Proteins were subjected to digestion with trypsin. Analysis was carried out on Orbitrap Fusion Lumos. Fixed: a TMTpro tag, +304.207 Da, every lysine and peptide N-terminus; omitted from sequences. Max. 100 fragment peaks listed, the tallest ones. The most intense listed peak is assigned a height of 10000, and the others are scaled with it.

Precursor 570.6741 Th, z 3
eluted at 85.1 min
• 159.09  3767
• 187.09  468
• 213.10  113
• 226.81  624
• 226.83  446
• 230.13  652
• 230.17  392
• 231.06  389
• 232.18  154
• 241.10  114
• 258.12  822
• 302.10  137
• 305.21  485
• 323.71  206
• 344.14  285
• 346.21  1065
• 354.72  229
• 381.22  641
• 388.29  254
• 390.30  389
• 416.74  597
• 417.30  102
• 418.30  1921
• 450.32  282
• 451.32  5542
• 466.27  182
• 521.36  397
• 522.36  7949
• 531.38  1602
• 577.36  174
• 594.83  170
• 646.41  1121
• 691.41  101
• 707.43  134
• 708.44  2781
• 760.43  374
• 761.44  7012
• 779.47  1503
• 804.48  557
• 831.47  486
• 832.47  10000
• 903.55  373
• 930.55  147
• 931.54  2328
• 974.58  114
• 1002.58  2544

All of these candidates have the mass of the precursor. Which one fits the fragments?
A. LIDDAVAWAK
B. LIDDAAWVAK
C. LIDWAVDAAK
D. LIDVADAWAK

Chosen: A (LIDDAVAWAK).

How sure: 99%
Peaks accounted for: 159.09 = Imm-W | 230.13 = int(AW-CO) | 231.06 = int(DD) | 258.12 = int(AW) | 302.10 = int(DDA) | 305.21 = tag ion | 344.14 = int(IDD) | 346.21 = y3-NH3++ | 354.72 = y3++ | 390.30 = a1 | 418.30 = b1 | 451.32 = y1 | 522.36 = y2 | 531.38 = b2 | 646.41 = b3 | 691.41 = y3-NH3 | 708.44 = y3 | 761.44 = b4 | 779.47 = y4 | 804.48 = a5 | 832.47 = b5 | 903.55 = a6 | 931.54 = b6 | 974.58 = a7 | 1002.58 = b7